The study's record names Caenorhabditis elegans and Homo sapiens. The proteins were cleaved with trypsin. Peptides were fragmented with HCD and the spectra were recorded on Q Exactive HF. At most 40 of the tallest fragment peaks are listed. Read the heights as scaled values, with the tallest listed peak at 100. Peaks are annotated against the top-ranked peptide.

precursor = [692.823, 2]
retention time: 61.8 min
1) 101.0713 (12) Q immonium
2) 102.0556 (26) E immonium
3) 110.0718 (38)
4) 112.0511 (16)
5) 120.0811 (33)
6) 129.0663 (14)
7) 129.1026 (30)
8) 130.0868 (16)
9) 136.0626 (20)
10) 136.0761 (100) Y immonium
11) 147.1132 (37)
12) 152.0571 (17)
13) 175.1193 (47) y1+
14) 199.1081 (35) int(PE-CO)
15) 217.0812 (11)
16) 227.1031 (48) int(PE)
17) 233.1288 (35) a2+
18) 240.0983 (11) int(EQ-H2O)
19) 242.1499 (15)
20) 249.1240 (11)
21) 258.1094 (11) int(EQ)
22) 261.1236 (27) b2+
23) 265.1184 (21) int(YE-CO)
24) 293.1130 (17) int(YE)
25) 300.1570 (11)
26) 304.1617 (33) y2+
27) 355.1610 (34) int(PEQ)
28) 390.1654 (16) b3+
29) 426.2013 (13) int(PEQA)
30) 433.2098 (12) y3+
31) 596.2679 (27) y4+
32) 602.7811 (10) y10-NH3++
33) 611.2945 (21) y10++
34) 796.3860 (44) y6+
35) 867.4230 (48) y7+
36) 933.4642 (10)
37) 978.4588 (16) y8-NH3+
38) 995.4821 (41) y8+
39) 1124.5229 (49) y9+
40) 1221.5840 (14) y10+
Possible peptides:
- YPEQASIYEER (secure)
Mods: none; Molecular formula: C61H89N15O22; Theoretical neutral mass: 1383.6307 Da; Bonds covered: 9 of 10; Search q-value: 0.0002; Protein match: Peptidase S9 prolyl oligopeptidase catalytic domain-containing protein (dpf-4, Q19086); Protein positions: 540-550; Protein's organism: Caenorhabditis elegans; Measured neutral mass: 1383.631 Da; Stretches of unproven order: S6-I7